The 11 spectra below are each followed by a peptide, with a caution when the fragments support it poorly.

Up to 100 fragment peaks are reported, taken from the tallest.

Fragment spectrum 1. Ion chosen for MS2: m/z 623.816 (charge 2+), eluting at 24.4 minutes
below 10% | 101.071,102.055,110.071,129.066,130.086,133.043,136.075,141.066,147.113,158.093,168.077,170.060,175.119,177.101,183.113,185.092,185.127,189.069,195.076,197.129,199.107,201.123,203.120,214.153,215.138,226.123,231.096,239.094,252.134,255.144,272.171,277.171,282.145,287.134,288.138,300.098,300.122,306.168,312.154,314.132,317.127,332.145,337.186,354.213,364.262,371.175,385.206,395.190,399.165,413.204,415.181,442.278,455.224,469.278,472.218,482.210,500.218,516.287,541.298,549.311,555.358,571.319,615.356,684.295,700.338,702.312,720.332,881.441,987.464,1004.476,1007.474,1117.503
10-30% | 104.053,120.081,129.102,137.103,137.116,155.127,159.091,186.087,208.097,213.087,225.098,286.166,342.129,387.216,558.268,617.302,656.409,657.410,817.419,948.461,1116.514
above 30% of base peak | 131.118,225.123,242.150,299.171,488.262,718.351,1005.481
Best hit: LQGMVTETTMK[Label:13C(6)15N(2)] (0.99)
PTMs: a heavy SILAC label on K11
Molecular formula: C45[13C]6H91N11[15N]2O18S2
Intensity explained: 53%
Backbone bonds with an ion: 9 of 10
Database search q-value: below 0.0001
Annotation: y1 = 155.13, y2 = 286.17, y3 = 387.22, y4 = 488.26, y5 = 617.30, y6 = 718.35, y7 = 817.42, y8 = 948.46, y9 = 1005.48, b2 = 242.15, b3 = 299.17, y1-H2O = 137.12, y6-H2O = 700.34, y9-H2O = 987.46, y10-NH3 = 1116.51, y10-H2O^2 = 558.27, b2-NH3 = 225.12, b3-NH3 = 282.15, a2 = 214.15, internal QG-CO = 158.09, internal VT-H2O = 183.11, internal QG = 186.09, internal GM = 189.07, internal VT = 201.12, internal TE-H2O = 213.09, internal TE = 231.10, internal GMV = 288.14, internal TET-H2O = 314.13, internal QGM = 317.13, internal TET = 332.15, Q immonium = 101.07, E immonium = 102.06, M immonium = 104.05

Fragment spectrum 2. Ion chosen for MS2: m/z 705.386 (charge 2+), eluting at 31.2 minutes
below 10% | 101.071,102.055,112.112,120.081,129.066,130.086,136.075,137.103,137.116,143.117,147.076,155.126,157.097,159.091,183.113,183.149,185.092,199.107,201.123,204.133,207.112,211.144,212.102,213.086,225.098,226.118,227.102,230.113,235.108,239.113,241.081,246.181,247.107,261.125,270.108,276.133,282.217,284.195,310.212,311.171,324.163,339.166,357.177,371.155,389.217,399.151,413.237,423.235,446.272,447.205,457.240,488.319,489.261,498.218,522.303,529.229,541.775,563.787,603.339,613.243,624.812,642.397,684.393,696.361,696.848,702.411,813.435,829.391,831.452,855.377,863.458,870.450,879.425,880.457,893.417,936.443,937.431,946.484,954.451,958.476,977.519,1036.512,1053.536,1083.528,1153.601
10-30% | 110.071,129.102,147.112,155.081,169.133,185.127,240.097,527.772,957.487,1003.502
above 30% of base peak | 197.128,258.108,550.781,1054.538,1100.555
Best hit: [Delta:H(2)C(2)]-LGLPGDEVDNKVK (0.85)
PTMs: an acetaldehyde adduct on the N-terminus
Intensity explained: 42%
Backbone bonds with an ion: 10 of 12
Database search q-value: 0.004
Annotation: y1 = 147.11, y2 = 246.18, y4 = 488.32, y5 = 603.34, y6 = 702.41, y7 = 831.45, y8 = 946.48, y9 = 1003.50, y10 = 1100.56, y10^2 = 550.78, b2 = 197.13, b3 = 310.21, y1-H2O = 129.10, y1-NH3 = 130.09, y10-NH3 = 1083.53, y10-H2O^2 = 541.78, b5-H2O = 446.27, a1 = 112.11, a2 = 169.13, a3 = 282.22, internal PGD = 270.11, internal PGDE = 399.15, internal VDNK = 457.24, internal PGDEV = 498.22, internal PGDEVD = 613.24, E immonium = 102.06

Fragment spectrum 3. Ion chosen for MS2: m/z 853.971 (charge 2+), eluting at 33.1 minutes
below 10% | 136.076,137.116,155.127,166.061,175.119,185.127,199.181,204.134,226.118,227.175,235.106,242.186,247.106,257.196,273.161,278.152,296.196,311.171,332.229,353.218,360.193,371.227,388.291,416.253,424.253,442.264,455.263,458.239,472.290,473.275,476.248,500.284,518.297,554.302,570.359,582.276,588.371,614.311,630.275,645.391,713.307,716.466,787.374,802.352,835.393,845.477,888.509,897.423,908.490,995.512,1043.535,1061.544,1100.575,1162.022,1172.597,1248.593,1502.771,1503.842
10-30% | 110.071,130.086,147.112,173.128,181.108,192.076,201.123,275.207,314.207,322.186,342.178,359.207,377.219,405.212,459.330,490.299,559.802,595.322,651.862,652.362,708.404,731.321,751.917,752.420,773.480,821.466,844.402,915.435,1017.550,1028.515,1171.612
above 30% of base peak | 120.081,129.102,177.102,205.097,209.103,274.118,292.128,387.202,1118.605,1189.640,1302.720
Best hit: GFSLLATEDK[Carbamidomethyl]EALKK (0.45); else GFSLLATED[Carbamidomethyl]KEALKK (0.20)
Annotation for the first candidate: y1 = 147.11, y2 = 275.21, y3 = 388.29, y4 = 459.33, y5 = 588.37, y6 = 773.48, y7 = 888.51, y8 = 1017.55, y9 = 1118.61, y9^2 = 559.80, y10 = 1189.64, y10^2 = 595.32, y11 = 1302.72, y11^2 = 651.86, y12^2 = 708.40, y13^2 = 751.92, b2 = 205.10, b3 = 292.13, b4 = 405.21, b5 = 518.30, b11 = 1248.59, y1-H2O = 129.10, y1-NH3 = 130.09, y2-H2O = 257.20, y5-H2O = 570.36, y10-H2O = 1171.61, y10-NH3 = 1172.60, b3-H2O = 274.12, b4-H2O = 387.20, b5-H2O = 500.28, a2 = 177.10, a4 = 377.22, a5 = 490.30, internal SL-CO = 173.13, internal LA = 185.13, internal LL-CO = 199.18, internal SL = 201.12, internal LL = 227.18, internal FS = 235.11, internal LK = 242.19, internal SLL-H2O = 296.20, internal SLL = 314.21, internal EALK = 442.26, F immonium = 120.08, y11^2+i = 652.36, y13^2+i = 752.42

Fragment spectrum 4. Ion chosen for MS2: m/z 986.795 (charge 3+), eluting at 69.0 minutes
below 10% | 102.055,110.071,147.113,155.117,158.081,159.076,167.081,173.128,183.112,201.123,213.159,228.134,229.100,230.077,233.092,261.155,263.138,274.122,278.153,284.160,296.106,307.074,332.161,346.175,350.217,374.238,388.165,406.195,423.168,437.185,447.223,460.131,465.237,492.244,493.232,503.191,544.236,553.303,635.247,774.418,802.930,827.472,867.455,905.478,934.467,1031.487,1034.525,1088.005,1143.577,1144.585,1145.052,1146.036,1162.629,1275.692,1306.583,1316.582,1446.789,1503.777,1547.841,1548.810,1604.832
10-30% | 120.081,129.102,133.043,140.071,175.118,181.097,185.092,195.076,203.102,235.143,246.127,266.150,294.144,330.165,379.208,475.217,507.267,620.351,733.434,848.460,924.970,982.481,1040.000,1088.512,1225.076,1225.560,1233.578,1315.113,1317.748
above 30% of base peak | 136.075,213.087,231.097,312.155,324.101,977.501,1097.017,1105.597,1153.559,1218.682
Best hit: ETVYC[Carbamidomethyl]LNDDDE[Carbamidomethyl]TEVLKEDIIQGFR (0.65); else ETVYC[Carbamidomethyl]LNDDD[Carbamidomethyl]ETEVLKEDIIQGFR (0.05)
Annotation for the first candidate: y1 = 175.12, y3 = 379.21, y4 = 507.27, y5 = 620.35, y6 = 733.43, y7 = 848.46, y8 = 977.50, y9 = 1105.60, y9^2 = 553.30, y10 = 1218.68, y11 = 1317.75, y12 = 1446.79, y13 = 1547.84, y13^2 = 774.42, y14^2 = 867.46, y15^2 = 924.97, y16^2 = 982.48, y17^2 = 1040.00, y18^2 = 1097.02, y19^2 = 1153.56, y20^2 = 1233.58, y21^2 = 1315.11, b2 = 231.10, b3 = 330.17, b4 = 493.23, y17-NH3^2 = 1031.49, y18-H2O^2 = 1088.01, y18-NH3^2 = 1088.51, y19-NH3^2 = 1145.05, y21-NH3^2 = 1306.58, b2-H2O = 213.09, b3-H2O = 312.16, b4-H2O = 475.22, b5-H2O = 635.25, a1 = 102.06, a2 = 203.10, internal TV-CO = 173.13, internal TV-H2O = 183.11, internal TV = 201.12, internal VL = 213.16, internal LN = 228.13, internal ND = 230.08, internal VY-CO = 235.14, internal C[Carbamidomethyl]L-CO = 246.13, internal VY = 263.14, internal C[Carbamidomethyl]L = 274.12, internal YC[Carbamidomethyl]-CO = 296.11, internal YC[Carbamidomethyl] = 324.10, internal C[Carbamidomethyl]LN = 388.17, internal VYC[Carbamidomethyl] = 423.17, internal YC[Carbamidomethyl]L = 437.19, internal NDDD = 460.13, internal C[Carbamidomethyl]LND = 503.19, F immonium = 120.08, C(cam) immonium = 133.04, Y immonium = 136.08

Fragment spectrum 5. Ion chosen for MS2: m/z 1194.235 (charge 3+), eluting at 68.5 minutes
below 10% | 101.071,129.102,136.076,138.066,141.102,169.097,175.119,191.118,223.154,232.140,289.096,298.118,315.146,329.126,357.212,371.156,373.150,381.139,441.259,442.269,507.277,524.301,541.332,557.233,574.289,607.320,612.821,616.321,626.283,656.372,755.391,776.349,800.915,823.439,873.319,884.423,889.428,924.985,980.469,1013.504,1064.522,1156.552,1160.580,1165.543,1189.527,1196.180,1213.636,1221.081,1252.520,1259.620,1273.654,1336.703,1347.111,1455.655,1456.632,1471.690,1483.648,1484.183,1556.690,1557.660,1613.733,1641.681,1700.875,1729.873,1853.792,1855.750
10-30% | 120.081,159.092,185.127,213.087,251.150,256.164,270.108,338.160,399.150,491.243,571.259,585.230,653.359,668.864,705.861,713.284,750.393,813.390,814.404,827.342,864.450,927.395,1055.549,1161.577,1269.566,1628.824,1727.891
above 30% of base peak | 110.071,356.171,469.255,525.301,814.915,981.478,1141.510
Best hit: AFHLFC[Carbamidomethyl]LR[Label:13C(6)15N(4)]PALYEVPDGEWQC[Carbamidomethyl]PAC[Carbamidomethyl]QPATAR[Label:13C(6)15N(4)] (0.99)
PTMs: carbamidomethylation on C6, a heavy SILAC label on R8, carbamidomethylation on C21, carbamidomethylation on C24 and a heavy SILAC label on R30
Molecular formula: C147[13C]12H234N36[15N]8O44S3
Intensity explained: 74%
Backbone bonds with an ion: 21 of 29
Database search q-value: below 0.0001
Annotation: y1 = 185.13, y2 = 256.16, y3 = 357.21, y5 = 525.30, y6 = 653.36, y7 = 813.39, y8 = 884.42, y9 = 981.48, y9^2 = 491.24, y10 = 1141.51, y10^2 = 571.26, y11 = 1269.57, y12 = 1455.66, y16 = 1853.79, y16^2 = 927.40, b3 = 356.17, b4 = 469.26, b5 = 616.32, b6 = 776.35, b7 = 889.43, b8 = 1055.55, b11^2 = 668.86, b12^2 = 750.39, b13 = 1628.82, b13^2 = 814.92, b14 = 1727.89, b14^2 = 864.45, b19^2 = 1156.55, y11-H2O^2 = 626.28, b3-H2O = 338.16, a2 = 191.12, a4 = 441.26, internal PA-CO = 141.10, internal PA = 169.10, internal PD = 213.09, internal HL-CO = 223.15, internal HL = 251.15, internal PDG = 270.11, internal QC[Carbamidomethyl] = 289.10, internal WQ = 315.15, internal C[Carbamidomethyl]PA = 329.13, internal GEW = 373.15, internal PDGE = 399.15, internal PALYE = 574.29, internal PDGEW = 585.23, internal PDGEWQ = 713.28, Q immonium = 101.07, H immonium = 110.07, F immonium = 120.08, Y immonium = 136.08, W immonium = 159.09

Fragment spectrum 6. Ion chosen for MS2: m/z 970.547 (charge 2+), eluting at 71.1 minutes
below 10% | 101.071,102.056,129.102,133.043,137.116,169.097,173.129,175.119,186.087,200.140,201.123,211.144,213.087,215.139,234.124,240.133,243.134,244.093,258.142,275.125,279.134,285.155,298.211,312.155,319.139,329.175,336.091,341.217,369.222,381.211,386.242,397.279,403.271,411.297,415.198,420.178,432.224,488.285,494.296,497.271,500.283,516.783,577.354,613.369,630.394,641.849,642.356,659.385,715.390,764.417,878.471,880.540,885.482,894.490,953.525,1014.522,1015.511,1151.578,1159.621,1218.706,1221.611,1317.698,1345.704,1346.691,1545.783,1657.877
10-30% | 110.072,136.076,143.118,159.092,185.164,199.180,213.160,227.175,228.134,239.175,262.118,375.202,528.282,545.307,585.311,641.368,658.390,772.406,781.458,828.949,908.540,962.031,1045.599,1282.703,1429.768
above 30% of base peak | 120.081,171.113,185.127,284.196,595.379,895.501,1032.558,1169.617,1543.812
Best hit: GLLINFIHHNWPSLLR[Label:13C(6)15N(4)] (0.99)
PTMs: a heavy SILAC label on R16
Molecular formula: C86[13C]6H140N22[15N]4O20
Intensity explained: 71%
Backbone bonds with an ion: 13 of 15
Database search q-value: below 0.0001
Annotation: y1 = 185.13, y2 = 298.21, y3 = 411.30, y5 = 595.38, y6 = 781.46, y7 = 895.50, y8 = 1032.56, y8^2 = 516.78, y9 = 1169.62, y9^2 = 585.31, y10 = 1282.70, y10^2 = 641.85, y11 = 1429.77, y11^2 = 715.39, y12 = 1543.81, y12^2 = 772.41, y13^2 = 828.95, b2 = 171.11, b3 = 284.20, b4 = 397.28, b6 = 658.39, b8 = 908.54, b9 = 1045.60, b10 = 1159.62, b11 = 1345.70, b5-NH3 = 494.30, b6-NH3 = 641.37, a2 = 143.12, a6 = 630.39, a8 = 880.54, precursor-NH3^2 = 962.03, internal SL-CO = 173.13, internal LL-CO = 199.18, internal IN-CO = 200.14, internal SL = 201.12, internal LL = 227.18, internal IN = 228.13, internal NF-CO = 234.12, internal NF = 262.12, internal HH = 275.13, internal LIN = 341.22, internal INF = 375.20, internal LINF = 488.29, H immonium = 110.07, F immonium = 120.08, W immonium = 159.09

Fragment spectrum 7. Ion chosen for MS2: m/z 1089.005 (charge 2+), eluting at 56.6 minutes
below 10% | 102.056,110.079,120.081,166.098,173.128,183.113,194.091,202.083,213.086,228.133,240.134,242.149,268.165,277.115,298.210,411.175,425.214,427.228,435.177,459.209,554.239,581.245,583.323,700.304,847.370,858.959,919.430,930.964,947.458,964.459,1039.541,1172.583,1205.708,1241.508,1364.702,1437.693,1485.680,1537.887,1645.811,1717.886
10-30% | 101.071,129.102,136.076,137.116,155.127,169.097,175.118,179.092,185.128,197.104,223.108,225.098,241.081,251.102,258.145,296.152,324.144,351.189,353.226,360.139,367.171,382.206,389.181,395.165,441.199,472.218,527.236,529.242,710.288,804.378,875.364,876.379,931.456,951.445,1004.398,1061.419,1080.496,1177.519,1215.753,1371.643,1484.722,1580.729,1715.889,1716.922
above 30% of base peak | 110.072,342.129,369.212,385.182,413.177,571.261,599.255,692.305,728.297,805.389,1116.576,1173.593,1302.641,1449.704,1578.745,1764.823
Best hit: TSSHWEFEGPTIIYC[Carbamidomethyl]PSR[Label:13C(6)15N(4)] (0.99)
PTMs: carbamidomethylation on C15 and a heavy SILAC label on R18
Molecular formula: C91[13C]6H139N21[15N]4O30S
Intensity explained: 60%
Backbone bonds with an ion: 12 of 17
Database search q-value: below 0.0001
Annotation: y1 = 185.13, y3 = 369.21, y4 = 529.24, y5 = 692.31, y6 = 805.39, y9 = 1116.58, y10 = 1173.59, y11 = 1302.64, y12 = 1449.70, y13 = 1578.75, y14 = 1764.82, y15^2 = 951.45, b4 = 413.18, b5 = 599.26, b6 = 728.30, b7 = 875.36, b4-H2O = 395.17, b5-H2O = 581.25, b6-H2O = 710.29, b11-H2O = 1241.51, a4 = 385.18, a5 = 571.26, a6 = 700.30, a7 = 847.37, precursor-NH3^2 = 1080.50, internal SH-CO = 197.10, internal SH = 225.10, internal HW-CO = 296.15, internal HW = 324.14, internal SHW = 411.18, E immonium = 102.06, H immonium = 110.07, F immonium = 120.08, Y immonium = 136.08

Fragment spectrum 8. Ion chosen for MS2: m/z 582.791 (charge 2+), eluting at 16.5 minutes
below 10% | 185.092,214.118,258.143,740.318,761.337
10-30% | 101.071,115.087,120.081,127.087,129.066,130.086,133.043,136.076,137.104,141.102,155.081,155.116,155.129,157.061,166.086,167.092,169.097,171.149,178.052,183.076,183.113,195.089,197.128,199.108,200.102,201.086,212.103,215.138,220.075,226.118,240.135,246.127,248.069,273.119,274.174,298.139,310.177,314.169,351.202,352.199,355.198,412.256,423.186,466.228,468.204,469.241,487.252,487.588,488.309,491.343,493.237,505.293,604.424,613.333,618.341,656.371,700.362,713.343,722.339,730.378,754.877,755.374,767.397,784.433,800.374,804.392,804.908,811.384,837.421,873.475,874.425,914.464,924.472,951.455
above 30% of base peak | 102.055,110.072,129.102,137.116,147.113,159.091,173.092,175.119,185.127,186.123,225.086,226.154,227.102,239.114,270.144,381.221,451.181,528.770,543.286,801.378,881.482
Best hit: NVNHSWIER[Label:13C(6)15N(4)] (0.75)
Annotation: y1 = 185.13, y2 = 314.17, y4 = 613.33, y5 = 700.36, y6 = 837.42, y7 = 951.46, b2 = 214.12, a2 = 186.12, E immonium = 102.06, H immonium = 110.07, W immonium = 159.09

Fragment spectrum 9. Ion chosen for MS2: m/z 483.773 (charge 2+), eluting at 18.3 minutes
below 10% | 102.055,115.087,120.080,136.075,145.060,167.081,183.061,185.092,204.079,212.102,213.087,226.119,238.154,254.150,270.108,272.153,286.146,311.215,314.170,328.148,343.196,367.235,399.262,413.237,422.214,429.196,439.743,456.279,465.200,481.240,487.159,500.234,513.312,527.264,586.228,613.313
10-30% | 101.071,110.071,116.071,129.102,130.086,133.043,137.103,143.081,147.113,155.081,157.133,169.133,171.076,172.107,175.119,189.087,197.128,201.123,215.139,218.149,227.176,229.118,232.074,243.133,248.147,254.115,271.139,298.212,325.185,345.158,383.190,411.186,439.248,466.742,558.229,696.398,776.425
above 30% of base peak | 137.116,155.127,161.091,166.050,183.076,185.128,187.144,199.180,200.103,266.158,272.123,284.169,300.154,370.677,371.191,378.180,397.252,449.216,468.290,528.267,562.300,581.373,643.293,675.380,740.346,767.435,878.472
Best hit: AQADLALEK[Label:13C(6)15N(2)] (0.99)
PTMs: a heavy SILAC label on K9
Molecular formula: C35[13C]6H71N9[15N]2O15
Intensity explained: 42%
Backbone bonds with an ion: 7 of 8
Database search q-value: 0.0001
Annotation: y1 = 155.13, y2 = 284.17, y3 = 397.25, y4 = 468.29, y5 = 581.37, y6 = 696.40, y7 = 767.44, b2 = 200.10, b3 = 271.14, y1-H2O = 137.12, y2-H2O = 266.16, y8-NH3 = 878.47, y8-H2O^2 = 439.25, b2-NH3 = 183.08, b3-NH3 = 254.12, b5-H2O = 481.24, a2 = 172.11, internal LAL = 298.21, internal ADL = 300.15, internal ALE = 314.17, internal ADLA = 371.19, internal DLAL = 413.24, Q immonium = 101.07, E immonium = 102.06

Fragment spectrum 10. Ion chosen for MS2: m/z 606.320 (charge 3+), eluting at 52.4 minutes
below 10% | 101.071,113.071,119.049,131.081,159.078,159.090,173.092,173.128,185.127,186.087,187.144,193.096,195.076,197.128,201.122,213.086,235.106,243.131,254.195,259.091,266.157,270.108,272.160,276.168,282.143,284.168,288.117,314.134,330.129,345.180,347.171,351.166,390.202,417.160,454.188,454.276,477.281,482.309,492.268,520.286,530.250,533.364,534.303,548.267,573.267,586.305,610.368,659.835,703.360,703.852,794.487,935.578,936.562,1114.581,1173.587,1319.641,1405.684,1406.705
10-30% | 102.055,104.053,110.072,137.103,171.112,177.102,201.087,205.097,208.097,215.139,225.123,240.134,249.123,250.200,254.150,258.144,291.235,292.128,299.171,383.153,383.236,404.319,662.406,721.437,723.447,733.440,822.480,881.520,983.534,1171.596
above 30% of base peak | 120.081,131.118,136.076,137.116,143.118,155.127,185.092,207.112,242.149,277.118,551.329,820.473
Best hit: LQGISFGMYSAEELK[Label:13C(6)15N(2)]K[Label:13C(6)15N(2)] (0.99)
PTMs: a heavy SILAC label on K15 and a heavy SILAC label on K16
Molecular formula: C69[13C]12H129N15[15N]4O25S
Intensity explained: 42%
Backbone bonds with an ion: 14 of 15
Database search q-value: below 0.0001
Annotation: y1 = 155.13, y2 = 291.24, y3 = 404.32, y4 = 533.36, y5 = 662.41, y6 = 733.44, y7 = 820.47, y8 = 983.53, y8^2 = 492.27, y9 = 1114.58, y10 = 1171.60, y10^2 = 586.31, y11^2 = 659.84, y12 = 1405.68, b2 = 242.15, b3 = 299.17, y1-H2O = 137.12, b2-NH3 = 225.12, b3-NH3 = 282.14, internal GIS-H2O = 240.13, internal GIS = 258.14, internal SAE-H2O = 270.11, internal SAE = 288.12, internal SFG = 292.13, internal AEE = 330.13, internal SAEE = 417.16, Q immonium = 101.07, E immonium = 102.06, M immonium = 104.05, F immonium = 120.08, Y immonium = 136.08

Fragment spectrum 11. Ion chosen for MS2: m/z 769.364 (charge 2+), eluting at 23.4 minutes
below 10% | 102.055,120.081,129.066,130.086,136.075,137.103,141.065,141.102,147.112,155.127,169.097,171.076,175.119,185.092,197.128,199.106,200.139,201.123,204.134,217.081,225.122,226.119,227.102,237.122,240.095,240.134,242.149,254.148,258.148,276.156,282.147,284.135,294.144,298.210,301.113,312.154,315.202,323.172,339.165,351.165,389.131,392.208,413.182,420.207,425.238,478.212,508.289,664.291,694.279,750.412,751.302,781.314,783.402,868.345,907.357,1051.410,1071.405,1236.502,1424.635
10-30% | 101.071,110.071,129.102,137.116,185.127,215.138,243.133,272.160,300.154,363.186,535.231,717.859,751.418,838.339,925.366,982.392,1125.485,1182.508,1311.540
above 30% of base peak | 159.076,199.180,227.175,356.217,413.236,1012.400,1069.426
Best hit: ILELSGSSSE[Carbamidomethyl]DSEK (0.40); else ILELSGSSSED[Carbamidomethyl]SEK (0.30)
Annotation for the first candidate: y1 = 147.11, y2 = 276.16, y3 = 363.19, y4 = 478.21, y6 = 751.30, y7 = 838.34, y8 = 925.37, y9 = 982.39, y10 = 1069.43, y11 = 1182.51, y12 = 1311.54, y13 = 1424.64, b2 = 227.18, b3 = 356.22, y1-H2O = 129.10, y1-NH3 = 130.09, y8-H2O = 907.36, y10-H2O = 1051.41, a2 = 199.18, internal LS = 201.12, internal LE-CO = 215.14, internal SE = 217.08, internal LE-H2O = 225.12, internal LE = 243.13, internal SE[Carbamidomethyl]D = 389.13, E immonium = 102.06

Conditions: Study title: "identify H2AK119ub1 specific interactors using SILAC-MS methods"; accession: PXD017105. Sampled organism(s): Homo sapiens. The sample: strain: HEK293T; material: nuclear extract pull-down; extract: mononucleosome pull-down, in-gel digest; bait: H2AK119ub1 mononucleosome and unmodified H2A mononucleosome mixed. Cleavage enzyme: trypsin. Setup: Q Exactive, HCD.